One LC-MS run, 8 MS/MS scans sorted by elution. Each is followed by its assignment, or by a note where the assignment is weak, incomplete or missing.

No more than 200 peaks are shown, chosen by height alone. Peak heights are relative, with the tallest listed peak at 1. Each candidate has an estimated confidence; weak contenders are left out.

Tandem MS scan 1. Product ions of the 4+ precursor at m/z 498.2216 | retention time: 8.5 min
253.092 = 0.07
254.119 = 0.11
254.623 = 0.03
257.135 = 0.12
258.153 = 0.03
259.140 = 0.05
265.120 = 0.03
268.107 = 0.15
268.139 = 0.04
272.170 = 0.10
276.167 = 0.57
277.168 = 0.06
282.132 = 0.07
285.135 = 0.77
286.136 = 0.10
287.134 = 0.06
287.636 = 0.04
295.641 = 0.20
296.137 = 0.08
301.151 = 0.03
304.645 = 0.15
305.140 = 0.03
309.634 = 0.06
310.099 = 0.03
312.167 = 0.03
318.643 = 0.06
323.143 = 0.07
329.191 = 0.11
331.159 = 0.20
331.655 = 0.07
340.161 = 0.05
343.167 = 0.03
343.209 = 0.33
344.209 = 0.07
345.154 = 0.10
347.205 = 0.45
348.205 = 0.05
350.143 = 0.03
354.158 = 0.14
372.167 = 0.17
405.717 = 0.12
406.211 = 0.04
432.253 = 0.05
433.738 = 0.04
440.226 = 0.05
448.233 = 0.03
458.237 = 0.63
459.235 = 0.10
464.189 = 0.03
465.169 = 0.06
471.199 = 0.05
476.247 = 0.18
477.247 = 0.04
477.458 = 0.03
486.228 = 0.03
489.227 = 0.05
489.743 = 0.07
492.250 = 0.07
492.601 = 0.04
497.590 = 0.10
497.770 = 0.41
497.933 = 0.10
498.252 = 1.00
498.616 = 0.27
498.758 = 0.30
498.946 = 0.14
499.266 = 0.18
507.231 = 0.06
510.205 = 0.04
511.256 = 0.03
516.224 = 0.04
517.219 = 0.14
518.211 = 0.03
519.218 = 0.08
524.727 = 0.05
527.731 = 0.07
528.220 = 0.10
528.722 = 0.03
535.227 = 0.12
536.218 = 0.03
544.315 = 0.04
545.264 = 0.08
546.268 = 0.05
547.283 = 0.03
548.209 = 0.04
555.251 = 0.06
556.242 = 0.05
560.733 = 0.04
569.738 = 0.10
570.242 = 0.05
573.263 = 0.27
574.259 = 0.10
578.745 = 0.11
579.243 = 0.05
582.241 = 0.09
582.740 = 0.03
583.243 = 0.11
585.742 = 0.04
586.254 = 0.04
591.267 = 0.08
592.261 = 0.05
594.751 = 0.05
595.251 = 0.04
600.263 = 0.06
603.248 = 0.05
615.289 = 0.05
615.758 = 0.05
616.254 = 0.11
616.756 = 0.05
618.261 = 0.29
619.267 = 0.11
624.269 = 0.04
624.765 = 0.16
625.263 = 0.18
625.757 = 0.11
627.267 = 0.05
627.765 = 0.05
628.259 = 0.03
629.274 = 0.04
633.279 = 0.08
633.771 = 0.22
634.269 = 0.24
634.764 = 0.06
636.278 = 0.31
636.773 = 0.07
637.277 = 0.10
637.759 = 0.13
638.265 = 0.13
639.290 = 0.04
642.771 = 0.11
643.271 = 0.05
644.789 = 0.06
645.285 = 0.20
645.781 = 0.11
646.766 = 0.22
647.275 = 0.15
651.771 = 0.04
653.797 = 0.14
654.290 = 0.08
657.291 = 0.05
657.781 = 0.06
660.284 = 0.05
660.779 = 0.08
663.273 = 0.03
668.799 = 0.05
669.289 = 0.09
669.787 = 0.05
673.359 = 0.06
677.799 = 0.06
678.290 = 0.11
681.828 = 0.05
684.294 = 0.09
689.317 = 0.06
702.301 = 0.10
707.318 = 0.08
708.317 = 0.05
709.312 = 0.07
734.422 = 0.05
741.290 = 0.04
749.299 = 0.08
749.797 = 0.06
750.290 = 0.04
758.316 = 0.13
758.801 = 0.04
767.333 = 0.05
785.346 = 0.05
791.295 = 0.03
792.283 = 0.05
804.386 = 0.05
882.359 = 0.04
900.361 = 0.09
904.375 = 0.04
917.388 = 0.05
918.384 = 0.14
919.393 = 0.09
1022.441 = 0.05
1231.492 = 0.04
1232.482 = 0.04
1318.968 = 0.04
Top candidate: unknown

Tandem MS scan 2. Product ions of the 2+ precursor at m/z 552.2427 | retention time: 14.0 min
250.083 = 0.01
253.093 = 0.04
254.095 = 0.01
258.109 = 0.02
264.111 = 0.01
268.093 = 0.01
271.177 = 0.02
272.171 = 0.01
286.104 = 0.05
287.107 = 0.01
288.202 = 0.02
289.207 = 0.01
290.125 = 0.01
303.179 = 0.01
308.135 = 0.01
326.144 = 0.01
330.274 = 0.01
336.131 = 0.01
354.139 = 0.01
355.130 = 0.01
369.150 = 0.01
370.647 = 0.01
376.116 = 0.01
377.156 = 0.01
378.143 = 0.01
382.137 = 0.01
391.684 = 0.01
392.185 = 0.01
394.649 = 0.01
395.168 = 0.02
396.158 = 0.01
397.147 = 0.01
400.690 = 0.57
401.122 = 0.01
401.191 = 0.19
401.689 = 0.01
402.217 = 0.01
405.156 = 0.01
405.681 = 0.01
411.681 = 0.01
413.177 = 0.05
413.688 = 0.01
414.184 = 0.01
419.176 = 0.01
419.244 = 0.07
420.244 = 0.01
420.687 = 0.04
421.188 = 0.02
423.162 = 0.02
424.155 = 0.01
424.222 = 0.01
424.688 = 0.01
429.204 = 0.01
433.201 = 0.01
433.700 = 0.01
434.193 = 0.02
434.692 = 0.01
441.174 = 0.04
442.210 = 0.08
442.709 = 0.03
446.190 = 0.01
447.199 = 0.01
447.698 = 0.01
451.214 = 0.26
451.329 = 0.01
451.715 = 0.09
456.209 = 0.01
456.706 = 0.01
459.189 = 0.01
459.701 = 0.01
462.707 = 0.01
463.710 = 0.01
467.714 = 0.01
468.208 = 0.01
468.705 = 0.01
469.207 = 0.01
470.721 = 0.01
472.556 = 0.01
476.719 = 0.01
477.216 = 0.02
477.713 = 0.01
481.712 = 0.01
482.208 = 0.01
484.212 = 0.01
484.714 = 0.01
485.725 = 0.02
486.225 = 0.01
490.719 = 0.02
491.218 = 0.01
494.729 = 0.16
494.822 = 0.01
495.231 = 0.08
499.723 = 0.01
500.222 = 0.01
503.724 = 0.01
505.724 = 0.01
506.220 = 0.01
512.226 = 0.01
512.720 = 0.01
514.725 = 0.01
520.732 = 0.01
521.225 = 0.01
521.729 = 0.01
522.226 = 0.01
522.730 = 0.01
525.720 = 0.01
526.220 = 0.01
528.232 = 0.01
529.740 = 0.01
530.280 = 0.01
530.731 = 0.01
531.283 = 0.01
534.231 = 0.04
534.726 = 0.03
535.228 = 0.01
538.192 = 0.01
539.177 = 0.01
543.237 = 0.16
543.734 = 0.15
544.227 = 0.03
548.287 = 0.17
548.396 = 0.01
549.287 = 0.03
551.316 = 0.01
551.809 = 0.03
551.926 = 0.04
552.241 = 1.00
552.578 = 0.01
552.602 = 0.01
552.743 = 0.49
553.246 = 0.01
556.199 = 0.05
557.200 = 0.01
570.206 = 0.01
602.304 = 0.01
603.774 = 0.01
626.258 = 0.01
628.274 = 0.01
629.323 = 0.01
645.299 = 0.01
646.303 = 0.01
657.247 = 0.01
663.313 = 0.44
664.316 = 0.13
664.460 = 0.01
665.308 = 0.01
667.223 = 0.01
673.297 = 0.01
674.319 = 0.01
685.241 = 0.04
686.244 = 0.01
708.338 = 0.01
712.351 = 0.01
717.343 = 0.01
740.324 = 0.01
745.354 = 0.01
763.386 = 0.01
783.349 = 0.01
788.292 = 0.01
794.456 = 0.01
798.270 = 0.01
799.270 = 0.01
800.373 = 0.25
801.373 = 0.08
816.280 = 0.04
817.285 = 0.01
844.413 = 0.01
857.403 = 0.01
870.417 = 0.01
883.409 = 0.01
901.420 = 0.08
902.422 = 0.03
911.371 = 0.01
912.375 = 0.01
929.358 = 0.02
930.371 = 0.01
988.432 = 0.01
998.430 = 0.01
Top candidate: DSTHDEMLR
How sure: very high
Alternative assignments: none found
Modifications: none | Precursor mass error: -0.4 ppm | Protein: PspA/IM30 family protein (MXAN_5703, Q1D0I2) | Residues whose order the peaks leave open: L8-R9
Interpreted peaks: 253.093 (int HD), 254.095 (int HD iso1), 271.177 (y2-NH3+), 286.104 (b3-H2O+), 287.107 (b3-H2O+ iso1), 288.202 (y2+), 289.207 (y2+ iso1), 308.135 (int STH-H2O), 326.144 (int STH), 336.131 (int THD-H2O), 354.139 (int THD), 376.116 (int DEM), 382.137 (int HDE), 391.684 (y6-H2O++), 392.185 (y6-H2O++ iso1), 400.690 (y6++), 401.191 (y6++ iso1), 401.689 (y6++ iso2), 402.217 (y3-NH3+), 413.177 (a4+), 414.184 (a4+ iso1), 419.244 (y3+), 420.244 (y3+ iso1), 423.162 (b4-H2O+), 441.174 (b4+), 442.210 (y7-H2O++), 442.709 (y7-H2O++ iso1), 451.214 (y7++), 451.715 (y7++ iso1), 485.725 (y8-H2O++), 486.225 (y8-H2O++ iso1), 494.729 (y8++), 495.231 (y8++ iso1), 530.280 (y4-H2O+), 531.283 (y4-H2O+ iso1), 538.192 (b5-H2O+), 543.237 (parent-H2O++), 543.734 (parent-H2O++ iso1), 548.287 (y4+), 549.287 (y4+ iso1), 552.241 (parent++), 552.743 (parent++ iso1), 553.246 (parent++ iso2), 556.199 (b5+), 557.200 (b5+ iso1), 645.299 (y5-H2O+), 657.247 (a6+), 663.313 (y5+), 664.316 (y5+ iso1), 685.241 (b6+), 686.244 (b6+ iso1), 783.349 (y6-NH3+), 788.292 (a7+), 798.270 (b7-H2O+), 799.270 (b7-H2O+ iso1), 800.373 (y6+), 801.373 (y6+ iso1), 816.280 (b7+), 817.285 (b7+ iso1), 883.409 (y7-H2O+), 901.420 (y7+), 902.422 (y7+ iso1)

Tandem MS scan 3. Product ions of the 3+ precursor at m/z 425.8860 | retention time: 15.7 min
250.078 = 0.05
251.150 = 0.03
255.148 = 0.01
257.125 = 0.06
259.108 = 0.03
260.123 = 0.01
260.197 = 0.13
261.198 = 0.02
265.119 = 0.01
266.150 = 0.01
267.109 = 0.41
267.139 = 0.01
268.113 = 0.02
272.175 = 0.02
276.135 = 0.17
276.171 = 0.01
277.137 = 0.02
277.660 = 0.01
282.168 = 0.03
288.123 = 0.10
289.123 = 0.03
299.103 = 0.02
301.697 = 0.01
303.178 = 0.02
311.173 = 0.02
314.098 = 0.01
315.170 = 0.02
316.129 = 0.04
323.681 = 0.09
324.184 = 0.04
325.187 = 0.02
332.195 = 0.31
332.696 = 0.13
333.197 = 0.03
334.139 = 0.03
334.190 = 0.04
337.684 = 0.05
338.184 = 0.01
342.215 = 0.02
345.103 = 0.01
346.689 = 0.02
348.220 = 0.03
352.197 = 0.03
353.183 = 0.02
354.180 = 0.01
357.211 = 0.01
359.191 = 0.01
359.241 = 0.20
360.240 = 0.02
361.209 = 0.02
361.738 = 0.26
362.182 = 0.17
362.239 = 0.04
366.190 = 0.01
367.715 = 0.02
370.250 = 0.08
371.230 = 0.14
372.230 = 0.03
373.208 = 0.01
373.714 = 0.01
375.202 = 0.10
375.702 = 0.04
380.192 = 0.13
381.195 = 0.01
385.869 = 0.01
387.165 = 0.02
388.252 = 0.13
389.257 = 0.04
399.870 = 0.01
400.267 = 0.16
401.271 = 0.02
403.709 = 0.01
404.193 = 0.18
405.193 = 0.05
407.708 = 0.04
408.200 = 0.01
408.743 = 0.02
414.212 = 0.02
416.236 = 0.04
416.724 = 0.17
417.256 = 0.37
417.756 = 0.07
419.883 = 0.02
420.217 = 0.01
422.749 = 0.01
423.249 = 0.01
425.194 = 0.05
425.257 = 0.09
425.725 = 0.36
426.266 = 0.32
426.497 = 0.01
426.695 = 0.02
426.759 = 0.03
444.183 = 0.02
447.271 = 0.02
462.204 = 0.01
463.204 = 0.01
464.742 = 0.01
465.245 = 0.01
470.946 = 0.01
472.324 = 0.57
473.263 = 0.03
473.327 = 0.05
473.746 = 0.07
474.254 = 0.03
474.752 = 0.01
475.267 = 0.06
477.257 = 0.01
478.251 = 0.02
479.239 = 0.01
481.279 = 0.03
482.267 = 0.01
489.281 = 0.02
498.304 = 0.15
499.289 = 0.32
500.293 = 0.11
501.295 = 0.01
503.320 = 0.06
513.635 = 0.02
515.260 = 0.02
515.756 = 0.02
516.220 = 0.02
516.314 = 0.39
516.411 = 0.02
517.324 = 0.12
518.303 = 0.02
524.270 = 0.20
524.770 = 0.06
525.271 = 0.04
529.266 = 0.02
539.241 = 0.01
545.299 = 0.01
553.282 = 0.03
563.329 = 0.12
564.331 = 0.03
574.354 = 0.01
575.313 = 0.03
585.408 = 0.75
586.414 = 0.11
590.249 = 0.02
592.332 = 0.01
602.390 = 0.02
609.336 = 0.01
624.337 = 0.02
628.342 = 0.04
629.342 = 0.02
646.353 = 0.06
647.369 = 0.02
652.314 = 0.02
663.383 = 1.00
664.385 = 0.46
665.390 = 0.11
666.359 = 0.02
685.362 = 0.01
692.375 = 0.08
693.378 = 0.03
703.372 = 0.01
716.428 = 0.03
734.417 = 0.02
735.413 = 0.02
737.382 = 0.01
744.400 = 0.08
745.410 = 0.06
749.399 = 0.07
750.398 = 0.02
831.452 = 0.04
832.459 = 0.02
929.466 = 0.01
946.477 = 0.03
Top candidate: DLTDDNVDKLK
How sure: high
Alternative assignments: none found
Modifications: none | Precursor mass error: +0.6 ppm | Protein: Small ribosomal subunit protein bS6 (rpsF, Q1D291) | Residues whose order the peaks leave open: D1-L2, D8-K9, L10-K11
Interpreted peaks: 260.197 (y2+), 261.198 (y2+ iso1), 301.697 (y5++), 416.236 (y7++), 419.883 (parent-H2O+++), 420.217 (parent-H2O+++ iso1), 464.742 (y8-H2O++), 465.245 (y8-H2O++ iso1), 473.746 (y8++), 503.320 (y4+), 515.260 (y9-H2O++), 524.270 (y9++), 524.770 (y9++ iso1), 525.271 (y9++ iso2), 602.390 (y5+), 716.428 (y6+), 831.452 (y7+), 832.459 (y7+ iso1), 929.466 (y8-NH3+), 946.477 (y8+)

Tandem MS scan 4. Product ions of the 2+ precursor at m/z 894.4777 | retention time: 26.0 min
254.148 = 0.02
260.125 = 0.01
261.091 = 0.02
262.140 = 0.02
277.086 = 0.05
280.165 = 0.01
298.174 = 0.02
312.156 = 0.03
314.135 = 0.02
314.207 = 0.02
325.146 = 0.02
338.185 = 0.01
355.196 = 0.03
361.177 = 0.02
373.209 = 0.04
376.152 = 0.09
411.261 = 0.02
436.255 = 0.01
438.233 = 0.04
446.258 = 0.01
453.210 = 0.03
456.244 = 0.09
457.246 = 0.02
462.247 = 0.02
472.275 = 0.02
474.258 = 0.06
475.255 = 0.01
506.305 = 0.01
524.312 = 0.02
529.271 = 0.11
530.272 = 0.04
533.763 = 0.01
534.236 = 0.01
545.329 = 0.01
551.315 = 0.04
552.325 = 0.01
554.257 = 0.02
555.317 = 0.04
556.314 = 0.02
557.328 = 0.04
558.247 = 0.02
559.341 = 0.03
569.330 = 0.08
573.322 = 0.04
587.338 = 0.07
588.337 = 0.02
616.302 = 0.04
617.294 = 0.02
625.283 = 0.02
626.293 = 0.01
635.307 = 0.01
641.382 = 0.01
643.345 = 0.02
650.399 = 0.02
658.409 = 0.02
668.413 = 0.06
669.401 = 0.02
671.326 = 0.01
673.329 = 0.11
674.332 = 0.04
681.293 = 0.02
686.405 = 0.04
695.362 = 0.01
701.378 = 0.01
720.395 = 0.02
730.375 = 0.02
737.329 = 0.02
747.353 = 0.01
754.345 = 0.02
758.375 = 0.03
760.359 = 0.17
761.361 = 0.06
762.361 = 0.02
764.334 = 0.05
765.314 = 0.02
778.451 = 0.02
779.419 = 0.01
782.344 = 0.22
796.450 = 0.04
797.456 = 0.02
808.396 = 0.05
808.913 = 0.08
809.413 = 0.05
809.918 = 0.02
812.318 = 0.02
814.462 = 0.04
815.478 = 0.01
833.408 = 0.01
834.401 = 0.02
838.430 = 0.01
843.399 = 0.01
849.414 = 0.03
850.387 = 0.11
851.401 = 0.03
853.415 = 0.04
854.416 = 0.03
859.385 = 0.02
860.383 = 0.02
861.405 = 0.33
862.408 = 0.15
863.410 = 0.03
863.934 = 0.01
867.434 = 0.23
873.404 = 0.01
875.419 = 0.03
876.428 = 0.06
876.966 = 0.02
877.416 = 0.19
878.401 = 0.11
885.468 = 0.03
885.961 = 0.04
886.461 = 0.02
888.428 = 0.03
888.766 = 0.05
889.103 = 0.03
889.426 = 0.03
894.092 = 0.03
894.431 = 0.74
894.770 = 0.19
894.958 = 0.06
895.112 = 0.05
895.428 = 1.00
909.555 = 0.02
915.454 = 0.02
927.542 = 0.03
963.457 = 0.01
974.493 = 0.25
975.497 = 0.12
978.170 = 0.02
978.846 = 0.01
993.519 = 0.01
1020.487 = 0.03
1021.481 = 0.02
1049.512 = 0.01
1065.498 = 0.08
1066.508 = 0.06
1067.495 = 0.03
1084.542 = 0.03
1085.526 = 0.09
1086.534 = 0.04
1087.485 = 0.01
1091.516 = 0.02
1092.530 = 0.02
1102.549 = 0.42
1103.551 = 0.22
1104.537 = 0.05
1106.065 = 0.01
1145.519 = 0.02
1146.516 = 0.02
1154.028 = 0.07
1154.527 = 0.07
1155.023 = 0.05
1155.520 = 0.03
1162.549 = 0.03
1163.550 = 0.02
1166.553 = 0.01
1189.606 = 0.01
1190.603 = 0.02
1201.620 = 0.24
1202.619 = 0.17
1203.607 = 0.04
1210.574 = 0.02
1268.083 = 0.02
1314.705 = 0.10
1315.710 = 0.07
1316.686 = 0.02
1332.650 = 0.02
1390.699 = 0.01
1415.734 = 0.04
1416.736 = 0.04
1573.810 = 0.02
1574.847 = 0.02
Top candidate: LTGTTLVQLTSGSPADAR
How sure: very high
Alternative assignments: none found
Modifications: none | Precursor mass error: -0.9 ppm | Protein: NADP oxidoreductase, coenzyme F420-dependent (MXAN_2154, Q1DAE6) | Residues whose order the peaks leave open: L1-T2, G3-T4, P14-A15, D16-R18
Interpreted peaks: 254.148 (b3-H2O+), 260.125 (int TGT), 314.207 (int TLV), 355.196 (b4-H2O+), 361.177 (y3+), 373.209 (b4+), 446.258 (a5+), 456.244 (b5-H2O+), 457.246 (b5-H2O+ iso1), 474.258 (b5+), 529.271 (y5+), 530.272 (y5+ iso1), 559.341 (a6+), 569.330 (b6-H2O+), 587.338 (b6+), 588.337 (b6+ iso1), 616.302 (y6+), 658.409 (a7+), 673.329 (y7+), 674.332 (y7+ iso1), 686.405 (b7+), 760.359 (y8+), 761.361 (y8+ iso1), 762.361 (y8+ iso2), 796.450 (b8-H2O+), 797.456 (b8-H2O+ iso1), 814.462 (b8+), 843.399 (y9-H2O+), 861.405 (y9+), 862.408 (y9+ iso1), 863.410 (y9+ iso2), 885.468 (parent-H2O++), 885.961 (parent-NH3++), 886.461 (parent-NH3++ iso1), 909.555 (b9-H2O+), 927.542 (b9+), 974.493 (y10+), 975.497 (y10+ iso1), 1084.542 (y11-H2O+), 1085.526 (y11-NH3+), 1086.534 (y11-NH3+ iso1), 1102.549 (y11+), 1103.551 (y11+ iso1), 1201.620 (y12+), 1202.619 (y12+ iso1), 1314.705 (y13+), 1315.710 (y13+ iso1), 1415.734 (y14+), 1416.736 (y14+ iso1), 1573.810 (y16+)

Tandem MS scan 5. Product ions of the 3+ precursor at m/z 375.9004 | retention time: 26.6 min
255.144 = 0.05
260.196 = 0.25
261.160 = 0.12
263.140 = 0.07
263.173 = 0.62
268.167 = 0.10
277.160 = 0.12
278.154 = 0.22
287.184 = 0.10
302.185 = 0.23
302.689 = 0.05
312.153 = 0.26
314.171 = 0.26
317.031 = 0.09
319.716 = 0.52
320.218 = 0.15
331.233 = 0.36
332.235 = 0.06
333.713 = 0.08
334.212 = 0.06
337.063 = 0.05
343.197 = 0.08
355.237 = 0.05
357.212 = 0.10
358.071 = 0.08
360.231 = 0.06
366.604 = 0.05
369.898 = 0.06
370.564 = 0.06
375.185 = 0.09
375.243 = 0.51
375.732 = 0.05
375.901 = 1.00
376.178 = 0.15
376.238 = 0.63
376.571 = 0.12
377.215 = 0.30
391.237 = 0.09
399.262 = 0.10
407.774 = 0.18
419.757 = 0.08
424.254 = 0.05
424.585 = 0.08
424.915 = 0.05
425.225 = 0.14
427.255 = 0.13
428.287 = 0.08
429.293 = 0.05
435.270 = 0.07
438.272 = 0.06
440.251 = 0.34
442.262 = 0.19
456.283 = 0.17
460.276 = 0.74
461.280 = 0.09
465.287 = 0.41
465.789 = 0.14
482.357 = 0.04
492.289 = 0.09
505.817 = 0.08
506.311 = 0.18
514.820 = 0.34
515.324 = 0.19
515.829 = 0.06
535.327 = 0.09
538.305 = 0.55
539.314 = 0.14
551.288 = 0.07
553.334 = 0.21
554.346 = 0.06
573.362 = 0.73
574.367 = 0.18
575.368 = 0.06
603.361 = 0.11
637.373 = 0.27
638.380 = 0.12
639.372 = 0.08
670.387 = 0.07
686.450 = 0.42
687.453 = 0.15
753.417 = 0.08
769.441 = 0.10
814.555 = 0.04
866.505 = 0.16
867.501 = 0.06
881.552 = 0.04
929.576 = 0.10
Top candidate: PVDKIIEAIK
How sure: very high
Alternative assignments: none found
Modifications: none | Precursor mass error: -1.0 ppm | Protein: DNA-binding response regulator, LuxR family (MXAN_4072, Q1D523) | Residues whose order the peaks leave open: I9-K10
Interpreted peaks: 260.196 (y2+), 268.167 (b5-H2O++), 287.184 (y5++), 312.153 (b3+), 314.171 (int IEA), 331.233 (y3+), 332.235 (y3+ iso1), 333.713 (b6++), 334.212 (b6++ iso1), 343.197 (int VDK), 357.212 (int DKI), 369.898 (parent-H2O+++), 375.901 (parent+++), 376.238 (parent+++ iso1), 376.571 (parent+++ iso2), 399.262 (y7-NH3++), 407.774 (y7++), 427.255 (int IIEA), 440.251 (b4+), 442.262 (y4-H2O+), 456.283 (y8-H2O++), 460.276 (y4+), 461.280 (y4+ iso1), 465.287 (y8++), 465.789 (y8++ iso1), 505.817 (y9-H2O++), 506.311 (y9-NH3++), 514.820 (y9++), 515.324 (y9++ iso1), 515.829 (y9++ iso2), 535.327 (b5-H2O+), 553.334 (b5+), 573.362 (y5+), 574.367 (y5+ iso1), 575.368 (y5+ iso2), 686.450 (y6+), 687.453 (y6+ iso1), 866.505 (b8+), 867.501 (b8+ iso1), 929.576 (y8+)

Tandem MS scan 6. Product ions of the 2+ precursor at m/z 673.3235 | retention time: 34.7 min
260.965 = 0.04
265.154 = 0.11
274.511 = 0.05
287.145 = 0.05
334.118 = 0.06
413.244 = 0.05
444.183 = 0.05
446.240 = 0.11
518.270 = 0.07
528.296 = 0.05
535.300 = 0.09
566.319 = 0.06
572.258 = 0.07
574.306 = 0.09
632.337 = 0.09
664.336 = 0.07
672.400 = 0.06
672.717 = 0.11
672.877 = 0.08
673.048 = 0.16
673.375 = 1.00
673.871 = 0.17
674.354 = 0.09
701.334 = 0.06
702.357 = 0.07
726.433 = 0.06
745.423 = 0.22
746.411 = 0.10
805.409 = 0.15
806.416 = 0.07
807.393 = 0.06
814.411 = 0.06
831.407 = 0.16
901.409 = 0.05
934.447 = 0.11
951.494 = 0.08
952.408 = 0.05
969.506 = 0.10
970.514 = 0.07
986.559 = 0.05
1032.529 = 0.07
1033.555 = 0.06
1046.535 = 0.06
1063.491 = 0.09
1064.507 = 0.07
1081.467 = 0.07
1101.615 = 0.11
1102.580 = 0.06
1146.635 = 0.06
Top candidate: FGLQGAQEYSVF
How sure: high
Alternative assignments: none found
Modifications: none | Precursor mass error: -1.9 ppm | Protein: Thioredoxin domain protein (MXAN_6602, Q1CY02) | Residues whose order the peaks leave open: F1-Q4, G5-A6, Y9-S10, V11-F12
Interpreted peaks: 265.154 (y2+), 446.240 (b4+), 574.306 (b6+), 702.357 (b7+), 831.407 (b8+), 1063.491 (b10-H2O+)

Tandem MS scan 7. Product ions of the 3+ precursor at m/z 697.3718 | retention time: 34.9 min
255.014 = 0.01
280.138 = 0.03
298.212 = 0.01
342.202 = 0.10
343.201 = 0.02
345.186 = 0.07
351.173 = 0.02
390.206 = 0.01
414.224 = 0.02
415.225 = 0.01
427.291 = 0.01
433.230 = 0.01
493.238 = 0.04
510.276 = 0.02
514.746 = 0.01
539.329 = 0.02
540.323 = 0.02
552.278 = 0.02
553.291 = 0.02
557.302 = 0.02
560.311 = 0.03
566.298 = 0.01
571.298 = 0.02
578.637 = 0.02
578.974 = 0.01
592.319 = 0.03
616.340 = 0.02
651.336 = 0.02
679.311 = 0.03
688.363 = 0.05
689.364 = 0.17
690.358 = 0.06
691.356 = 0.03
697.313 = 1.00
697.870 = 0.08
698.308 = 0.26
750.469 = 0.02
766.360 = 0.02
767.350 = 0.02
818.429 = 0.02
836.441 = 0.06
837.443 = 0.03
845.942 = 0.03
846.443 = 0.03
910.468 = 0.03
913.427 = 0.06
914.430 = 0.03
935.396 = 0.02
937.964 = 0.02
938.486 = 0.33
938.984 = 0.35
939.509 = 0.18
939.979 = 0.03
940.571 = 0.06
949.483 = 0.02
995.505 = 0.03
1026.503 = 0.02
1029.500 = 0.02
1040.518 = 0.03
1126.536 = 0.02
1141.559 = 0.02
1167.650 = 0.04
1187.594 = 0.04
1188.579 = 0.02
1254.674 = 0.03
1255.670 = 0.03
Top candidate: TLGQDELRDILFPVGGMTK
How sure: high
Alternative assignments: none found
Modifications: none | Precursor mass error: +2.8 ppm | Protein: tRNA-specific 2-thiouridylase MnmA (mnmA, Q1D6N0) | Residues whose order the peaks leave open: T1-L2, G3-Q4, D5-D9, G15-K19
Interpreted peaks: 342.202 (int DIL), 345.186 (y7++), 493.238 (y5+), 514.746 (b9++), 571.298 (b10++), 592.319 (y6+), 689.364 (y7+), 818.429 (y8-H2O+), 836.441 (y8+), 837.443 (y8+ iso1), 845.942 (y15++), 846.443 (y15++ iso1), 938.486 (y17++), 938.984 (y17++ iso1), 1254.674 (b11+), 1255.670 (b11+ iso1)

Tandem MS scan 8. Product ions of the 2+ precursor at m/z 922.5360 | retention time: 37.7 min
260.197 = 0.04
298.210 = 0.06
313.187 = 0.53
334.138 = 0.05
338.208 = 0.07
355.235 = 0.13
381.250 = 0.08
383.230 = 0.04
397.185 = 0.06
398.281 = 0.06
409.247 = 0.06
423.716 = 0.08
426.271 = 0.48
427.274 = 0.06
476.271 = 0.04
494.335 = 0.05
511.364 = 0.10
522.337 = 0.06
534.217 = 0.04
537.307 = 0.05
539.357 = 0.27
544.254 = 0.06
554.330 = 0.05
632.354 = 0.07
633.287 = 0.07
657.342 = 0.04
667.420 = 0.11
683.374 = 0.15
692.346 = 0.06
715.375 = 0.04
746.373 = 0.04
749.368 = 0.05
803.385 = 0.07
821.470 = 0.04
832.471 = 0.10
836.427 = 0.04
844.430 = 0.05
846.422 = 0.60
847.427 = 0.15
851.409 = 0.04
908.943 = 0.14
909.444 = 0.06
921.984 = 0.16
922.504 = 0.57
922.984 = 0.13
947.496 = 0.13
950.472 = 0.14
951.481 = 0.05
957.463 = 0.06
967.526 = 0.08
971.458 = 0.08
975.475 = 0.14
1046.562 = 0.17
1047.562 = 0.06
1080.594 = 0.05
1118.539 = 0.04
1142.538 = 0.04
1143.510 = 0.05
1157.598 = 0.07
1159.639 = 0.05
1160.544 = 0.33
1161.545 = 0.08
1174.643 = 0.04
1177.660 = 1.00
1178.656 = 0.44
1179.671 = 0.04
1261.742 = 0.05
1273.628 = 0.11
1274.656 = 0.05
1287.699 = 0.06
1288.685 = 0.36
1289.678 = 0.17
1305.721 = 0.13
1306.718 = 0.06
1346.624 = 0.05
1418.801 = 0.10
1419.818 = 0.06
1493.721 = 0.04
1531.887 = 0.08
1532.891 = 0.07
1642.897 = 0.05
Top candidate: ALQLLQPLGQVHTVDVL
How sure: high
Alternative assignments: none found
Modifications: none | Precursor mass error: +0.4 ppm | Protein: Glutaredoxin (MXAN_2024, Q1DAS0) | Residues whose order the peaks leave open: A1-Q3, P7-L8, G9-V11, H12-L17
Interpreted peaks: 313.187 (b3+), 355.235 (int LQL), 409.247 (b4-NH3+), 426.271 (b4+), 427.274 (b4+ iso1), 511.364 (a5+), 539.357 (b5+), 632.354 (int PLGQVH), 667.420 (b6+), 683.374 (y6+), 821.470 (y15-H2O++), 967.526 (y9+), 1159.639 (y11-H2O+), 1177.660 (y11+), 1178.656 (y11+ iso1), 1287.699 (y12-H2O+), 1288.685 (y12-NH3+), 1289.678 (y12-NH3+ iso1), 1305.721 (y12+), 1306.718 (y12+ iso1), 1418.801 (y13+), 1531.887 (y14+), 1532.891 (y14+ iso1)

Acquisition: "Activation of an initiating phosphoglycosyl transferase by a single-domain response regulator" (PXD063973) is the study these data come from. Source species: Myxococcus xanthus DK 1622. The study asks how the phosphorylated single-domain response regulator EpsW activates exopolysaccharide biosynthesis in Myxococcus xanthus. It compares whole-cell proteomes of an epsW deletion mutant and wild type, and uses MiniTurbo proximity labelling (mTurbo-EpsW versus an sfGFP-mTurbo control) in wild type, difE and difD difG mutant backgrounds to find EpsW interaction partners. Sample conditions: strain: DK1622 background; material: cells. The proteins were cleaved with trypsin. The measurements used Orbitrap Exploris 480 as the mass spectrometer and HCD for fragmentation.